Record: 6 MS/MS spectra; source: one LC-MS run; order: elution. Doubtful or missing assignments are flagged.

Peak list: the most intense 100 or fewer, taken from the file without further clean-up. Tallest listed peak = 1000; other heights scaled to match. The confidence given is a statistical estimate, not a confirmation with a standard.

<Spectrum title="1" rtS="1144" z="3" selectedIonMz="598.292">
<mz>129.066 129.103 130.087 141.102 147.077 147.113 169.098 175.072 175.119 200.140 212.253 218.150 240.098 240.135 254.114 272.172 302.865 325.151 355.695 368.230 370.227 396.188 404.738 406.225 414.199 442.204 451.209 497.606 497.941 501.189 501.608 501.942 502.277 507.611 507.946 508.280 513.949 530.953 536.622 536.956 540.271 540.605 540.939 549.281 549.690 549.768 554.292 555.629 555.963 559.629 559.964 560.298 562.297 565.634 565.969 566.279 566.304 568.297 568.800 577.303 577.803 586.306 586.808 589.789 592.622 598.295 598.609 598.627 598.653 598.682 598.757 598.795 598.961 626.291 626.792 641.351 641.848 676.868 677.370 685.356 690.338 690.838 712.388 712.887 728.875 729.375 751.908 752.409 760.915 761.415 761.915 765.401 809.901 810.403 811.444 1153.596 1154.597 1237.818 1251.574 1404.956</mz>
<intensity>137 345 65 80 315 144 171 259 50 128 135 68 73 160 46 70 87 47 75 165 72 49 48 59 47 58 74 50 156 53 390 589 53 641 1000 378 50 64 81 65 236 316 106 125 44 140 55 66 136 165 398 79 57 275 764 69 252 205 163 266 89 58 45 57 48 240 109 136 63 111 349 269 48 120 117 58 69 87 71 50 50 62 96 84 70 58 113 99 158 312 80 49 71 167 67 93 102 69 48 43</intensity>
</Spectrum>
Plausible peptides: {"SSPAAKPGSTPS[+79.9663]RPSSAK": "35%", "SSPAAKPGSTPSRPSS[+79.9663]AK": "25%", "SSPAAKPGSTPSRPS[+79.9663]SAK": "20%"}
Source protein: Microtubule-associated protein RP/EB family member 2 (MAPRE2, Q15555); Measured neutral mass: 1791.854 Da
What each peak is for the leading candidate:
- y(1)-H2O, 129.103
- y(16)^3+ iso1, 540.605
- a(2), 147.077
- precursor-H3PO4^3+, 565.634
- y(12)-H3PO4^2+, 577.303
- b(2), 175.072
- precursor^3+, 598.295
- y(16)^3+, 540.271
- internal PAAK, 368.230
- internal PAA, 240.135
- y(16)-H3PO4^2+, 760.915
- y(1), 147.113
- precursor^3+ iso1, 598.627
- y(2)-H2O, 200.140
- y(12)^2+, 626.291
- y(12)^2+ iso1, 626.792
- y(16)^3+ iso2, 540.939
- y(12)-H3PO4 iso1, 1154.597
- y(15)-H3PO4^2+, 712.388
- y(12)-H3PO4, 1153.596
- y(12)-H3PO4^2+ iso1, 577.803
- y(14)-H3PO4^2+, 676.868
- y(15)-H3PO4^2+ iso1, 712.887
- y(14)-H3PO4^2+ iso1, 677.370
- y(16)^2+, 809.901
- y(13)-H3PO4^2+ iso1, 641.848
- y(2), 218.150
- y(8)-H3PO4, 811.444
- y(1)-NH3, 130.087
- y(13)^2+ iso1, 690.838
- y(8)-H3PO4^2+, 406.225
- y(13)-H3PO4^2+, 641.351
- y(13)^2+, 690.338
- b(5)-H2O, 396.188
- y(12), 1251.574
- b(5), 414.199
- b(4)-H2O, 325.151
- b(3)-H2O, 254.114

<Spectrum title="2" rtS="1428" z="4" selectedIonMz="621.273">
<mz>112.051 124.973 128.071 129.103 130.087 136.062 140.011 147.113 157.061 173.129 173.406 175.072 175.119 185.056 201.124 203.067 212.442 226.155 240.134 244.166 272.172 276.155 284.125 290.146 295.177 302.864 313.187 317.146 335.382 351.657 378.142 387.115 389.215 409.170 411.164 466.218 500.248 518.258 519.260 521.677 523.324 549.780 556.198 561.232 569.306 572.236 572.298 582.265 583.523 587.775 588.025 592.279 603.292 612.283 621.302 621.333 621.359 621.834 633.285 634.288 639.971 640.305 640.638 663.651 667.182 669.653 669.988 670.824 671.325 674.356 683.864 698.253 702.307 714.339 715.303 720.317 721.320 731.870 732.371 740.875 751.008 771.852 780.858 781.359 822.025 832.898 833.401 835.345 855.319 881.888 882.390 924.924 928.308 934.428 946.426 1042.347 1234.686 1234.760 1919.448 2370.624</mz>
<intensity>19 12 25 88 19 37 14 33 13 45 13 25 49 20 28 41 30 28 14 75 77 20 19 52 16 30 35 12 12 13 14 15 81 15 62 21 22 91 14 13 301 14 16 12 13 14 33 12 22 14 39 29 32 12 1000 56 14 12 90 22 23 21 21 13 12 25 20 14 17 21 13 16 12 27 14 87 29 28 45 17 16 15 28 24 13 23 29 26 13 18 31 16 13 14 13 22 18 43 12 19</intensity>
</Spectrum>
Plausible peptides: {"KPKPERPPSSSSS[+79.9663]DSDSDEVDR": "35%", "KPKPERPPSSS[+79.9663]SSDSDSDEVDR": "20%", "KPKPERPPSS[+79.9663]SSSDSDSDEVDR": "15%", "KPKPERPPS[+79.9663]SSSSDSDSDEVDR": "15%"}
Source protein: Hepatoma-derived growth factor-related protein 2 (HDGFL2, Q7Z4V5); Measured neutral mass: 2481.063 Da
What each peak is for the leading candidate:
- y(4), 518.258
- y(5), 633.285
- y(6), 720.317
- y(3), 389.215
- y(2), 290.146
- y(1), 175.119
- b(14)-H3PO4^2+ iso1, 732.371
- b(16)^2+ iso1, 882.390
- y(6) iso1, 721.320
- b(16)-H3PO4^2+ iso1, 833.401
- b(14)-H3PO4^2+, 731.870
- b(14)^2+, 780.858
- b(2), 226.155
- b(13)-H2O^2+, 714.339
- y(7), 835.345
- b(14)^2+ iso1, 781.359
- b(16)-H3PO4^2+, 832.898
- y(5) iso1, 634.288
- y(4)-H2O, 500.248
- b(13)-H3PO4^2+, 674.356
- b(16)^2+, 881.888
- y(7)-H2O^2+, 409.170
- b(14)-H2O^2+, 771.852
- y(4) iso1, 519.260
- y(6)-H2O^2+, 351.657
- y(6)-H2O, 702.307
- y(5)^2+, 317.146

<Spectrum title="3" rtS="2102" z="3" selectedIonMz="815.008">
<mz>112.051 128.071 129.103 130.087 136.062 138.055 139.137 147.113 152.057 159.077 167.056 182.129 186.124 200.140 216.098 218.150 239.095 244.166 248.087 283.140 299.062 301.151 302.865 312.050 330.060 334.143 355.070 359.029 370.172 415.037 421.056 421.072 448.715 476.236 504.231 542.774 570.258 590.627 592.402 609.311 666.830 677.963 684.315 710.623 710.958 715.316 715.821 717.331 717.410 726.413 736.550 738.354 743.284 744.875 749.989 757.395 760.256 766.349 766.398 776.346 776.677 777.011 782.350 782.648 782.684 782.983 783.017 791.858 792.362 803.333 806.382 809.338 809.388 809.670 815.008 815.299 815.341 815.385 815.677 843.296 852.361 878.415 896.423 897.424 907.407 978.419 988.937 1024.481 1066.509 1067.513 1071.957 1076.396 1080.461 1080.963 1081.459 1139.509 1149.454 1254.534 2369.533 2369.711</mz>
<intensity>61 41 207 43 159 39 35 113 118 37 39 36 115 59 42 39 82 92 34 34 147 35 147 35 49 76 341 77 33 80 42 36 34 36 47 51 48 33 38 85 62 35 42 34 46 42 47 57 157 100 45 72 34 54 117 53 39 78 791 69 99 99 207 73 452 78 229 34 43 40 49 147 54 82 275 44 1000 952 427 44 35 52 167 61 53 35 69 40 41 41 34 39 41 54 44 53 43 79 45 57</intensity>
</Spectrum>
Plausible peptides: {"GKDS[+79.9663]YETSQLDDQSAETHSHK": "98%"}
Source protein: Osteopontin (SPP1, P10451); Measured neutral mass: 2442.002 Da; Order not fixed by the main ion series: G1-K2, S4-E6, S8-Q9, T17-H20
What each peak is:
- precursor-H3PO4^3+ iso1, 782.684
- precursor^3+, 815.008
- precursor-H3PO4^3+ iso2, 783.017
- precursor-H3PO4^3+, 782.350
- y(1)-H2O, 129.103
- y(8), 896.423
- precursor-NH3^3+, 809.338
- b(2), 186.124
- y(1), 147.113
- y(5), 609.311
- precursor-NH3^3+ iso1, 809.670
- y(11), 1254.534
- y(6), 738.354
- y(8) iso1, 897.424
- y(7), 809.388
- y(19)-H3PO4^2+ iso1, 1080.963
- y(10), 1139.509
- y(8)-H2O, 878.415
- y(10)^2+, 570.258
- y(9)-NH3^2+, 504.231
- b(7)-H2O, 843.296
- y(19)-H3PO4^2+ iso2, 1081.459
- y(7)-NH3, 792.362
- y(1)-NH3, 130.087
- y(12)^2+, 684.315
- y(19)-H3PO4^2+, 1080.461
- y(9), 1024.481
- b(9), 1076.396
- b(6), 760.256
- b(3), 301.151
- b(9)-H3PO4, 978.419
- b(3)-H2O, 283.140
- y(8)^2+, 448.715
- y(14)^2+, 791.858
- b(4)-H3PO4, 370.172

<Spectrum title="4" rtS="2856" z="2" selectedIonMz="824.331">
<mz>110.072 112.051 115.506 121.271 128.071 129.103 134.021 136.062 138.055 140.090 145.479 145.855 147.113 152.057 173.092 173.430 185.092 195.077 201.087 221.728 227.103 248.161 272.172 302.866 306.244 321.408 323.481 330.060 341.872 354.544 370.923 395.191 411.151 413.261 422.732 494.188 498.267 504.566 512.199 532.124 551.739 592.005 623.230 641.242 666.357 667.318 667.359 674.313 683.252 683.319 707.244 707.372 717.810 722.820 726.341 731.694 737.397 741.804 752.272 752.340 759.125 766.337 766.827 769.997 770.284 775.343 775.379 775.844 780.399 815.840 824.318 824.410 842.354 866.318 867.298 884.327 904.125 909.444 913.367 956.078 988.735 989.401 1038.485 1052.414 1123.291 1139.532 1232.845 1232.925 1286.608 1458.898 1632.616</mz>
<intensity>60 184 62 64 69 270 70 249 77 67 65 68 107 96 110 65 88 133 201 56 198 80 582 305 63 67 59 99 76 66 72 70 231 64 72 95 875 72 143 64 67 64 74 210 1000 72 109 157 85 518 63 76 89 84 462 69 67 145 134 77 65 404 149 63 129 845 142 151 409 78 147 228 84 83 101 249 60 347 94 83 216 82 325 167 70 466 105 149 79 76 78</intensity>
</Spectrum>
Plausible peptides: {"DS[+79.9663]PETEENPAPEPR": "99%"}
Source protein: Hepatic and glial cell adhesion molecule (HEPACAM, Q14CZ8); Measured neutral mass: 1646.647 Da; Order not fixed by the main ion series: D1-S2, P3-E4, P9-A10, P11-E12, P13-R14
What each peak is:
- y(6), 666.357
- y(4), 498.267
- precursor-H3PO4^2+, 775.343
- y(2), 272.172
- y(12)^2+, 683.319
- y(10), 1139.532
- y(7), 780.399
- y(8), 909.444
- y(9), 1038.485
- b(8)-H3PO4, 884.327
- b(4)-H3PO4, 411.151
- b(6)-H3PO4, 641.242
- internal PE, 227.103
- b(10)-H3PO4, 1052.414
- y(12)-H2O^2+, 674.313
- precursor-H3PO4^2+ iso1, 775.844
- b(5)-H3PO4, 512.199
- b(7)-H3PO4, 770.284
- y(6) iso1, 667.359
- internal PAPE, 395.191

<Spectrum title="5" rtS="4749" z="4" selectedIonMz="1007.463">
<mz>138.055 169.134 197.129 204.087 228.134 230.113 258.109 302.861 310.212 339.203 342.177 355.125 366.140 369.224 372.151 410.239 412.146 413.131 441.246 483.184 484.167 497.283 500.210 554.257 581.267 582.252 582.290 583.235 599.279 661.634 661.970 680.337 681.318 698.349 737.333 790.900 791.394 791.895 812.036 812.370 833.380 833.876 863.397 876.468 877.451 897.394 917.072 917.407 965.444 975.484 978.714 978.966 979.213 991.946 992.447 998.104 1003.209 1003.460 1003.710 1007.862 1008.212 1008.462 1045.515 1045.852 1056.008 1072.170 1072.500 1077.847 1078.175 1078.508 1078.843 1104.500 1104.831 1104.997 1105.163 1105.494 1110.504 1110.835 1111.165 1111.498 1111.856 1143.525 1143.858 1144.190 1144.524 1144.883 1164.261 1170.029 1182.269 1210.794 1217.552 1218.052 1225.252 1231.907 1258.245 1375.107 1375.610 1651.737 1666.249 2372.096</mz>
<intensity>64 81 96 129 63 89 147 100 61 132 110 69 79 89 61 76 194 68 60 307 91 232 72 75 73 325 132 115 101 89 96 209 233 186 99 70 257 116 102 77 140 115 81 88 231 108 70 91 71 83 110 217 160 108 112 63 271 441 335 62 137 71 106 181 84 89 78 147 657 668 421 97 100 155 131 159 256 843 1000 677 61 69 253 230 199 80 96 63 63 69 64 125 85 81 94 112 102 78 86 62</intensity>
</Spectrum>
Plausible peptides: {"QENGAVVPLQAGDGEEGPAPEPHS[+79.9663]PPSKKS[+79.9663]PPANGAPPR": "60%", "QENGAVVPLQAGDGEEGPAPEPHS[+79.9663]PPS[+79.9663]KKSPPANGAPPR": "30%"}
Source protein: Proline-rich transmembrane protein 2 (PRRT2, Q7Z6L0); Measured neutral mass: 4025.823 Da
What each peak is for the leading candidate:
- y(32)^3+ iso2, 1111.165
- y(32)^3+ iso1, 1110.835
- y(32)^3+ iso3, 1111.498
- precursor-NH3^4+ iso1, 1003.460
- precursor-NH3^4+ iso2, 1003.710
- b(6)-NH3, 582.252
- b(5)-NH3, 483.184
- precursor-NH3^4+, 1003.209
- y(32)^3+, 1110.504
- y(33)^3+ iso1, 1143.858
- b(7)-NH3, 681.318
- y(5), 497.283
- y(33)^3+ iso2, 1144.190
- b(7)-H2O, 680.337
- y(33)^3+ iso3, 1144.524
- b(4)-NH3, 412.146
- b(7), 698.349
- y(20)^2+ iso2, 1105.494
- y(20)^2+ iso1, 1104.997
- b(2), 258.109
- internal PLQAGD, 582.290
- internal PLQ, 339.203
- internal NGAV, 342.177
- b(6), 599.279
- y(20)^2+, 1104.500
- a(2), 230.113
- y(3), 369.224
- y(9), 876.468
- internal PLQA, 410.239
- b(6)-H2O, 581.267
- b(5), 500.210
- y(15)^2+, 790.900
- b(3)-NH3, 355.125
- y(33)^3+, 1143.525
- internal GAV, 228.134
- internal VPL, 310.212
- b(3), 372.151

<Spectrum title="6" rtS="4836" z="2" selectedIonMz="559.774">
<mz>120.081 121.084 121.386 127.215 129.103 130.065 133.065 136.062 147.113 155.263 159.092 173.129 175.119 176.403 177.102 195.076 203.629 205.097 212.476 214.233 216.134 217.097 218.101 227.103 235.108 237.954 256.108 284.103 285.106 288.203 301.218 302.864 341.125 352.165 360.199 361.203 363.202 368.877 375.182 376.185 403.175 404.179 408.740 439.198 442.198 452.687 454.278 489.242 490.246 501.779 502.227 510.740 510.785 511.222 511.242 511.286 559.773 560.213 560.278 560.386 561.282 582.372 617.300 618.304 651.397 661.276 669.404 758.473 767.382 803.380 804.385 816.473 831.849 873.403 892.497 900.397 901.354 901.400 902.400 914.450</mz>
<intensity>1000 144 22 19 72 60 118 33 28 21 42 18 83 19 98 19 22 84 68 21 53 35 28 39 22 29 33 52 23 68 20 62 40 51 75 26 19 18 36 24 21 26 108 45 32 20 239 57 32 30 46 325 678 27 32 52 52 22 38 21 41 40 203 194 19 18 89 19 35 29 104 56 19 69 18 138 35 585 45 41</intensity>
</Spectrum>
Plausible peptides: {"GFFSKPS[+79.9663]LR": "95%"}
Source protein: Vacuolar protein sorting-associated protein 52 homolog (VPS52, Q8N1B4); Measured neutral mass: 1117.533 Da; Order not fixed by the main ion series: G1-F2, K5-S7
What each peak is:
- immonium F, 120.081
- precursor-H3PO4^2+, 510.785
- y(4)-H3PO4, 454.278
- immonium F iso1, 121.084
- y(7)-H3PO4^2+, 408.740
- a(2), 177.102
- y(6)-H3PO4, 669.404
- b(2), 205.097
- y(1), 175.119
- y(2), 288.203
- y(7)-H3PO4, 816.473
- internal SK, 216.134
- precursor-H3PO4^2+ iso1, 511.286
- precursor^2+, 559.773
- b(3), 352.165
- b(4), 439.198
- y(7), 914.450
- y(5)-H3PO4, 582.372
- precursor^2+ iso1, 560.278
- y(6), 767.382
- internal FS-H2O, 217.097
- internal FS, 235.108
- internal FSK, 363.202

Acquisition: The specimen is from Homo sapiens. The digesting enzyme was trypsin. Spectra were recorded on Q Exactive HF using HCD fragmentation.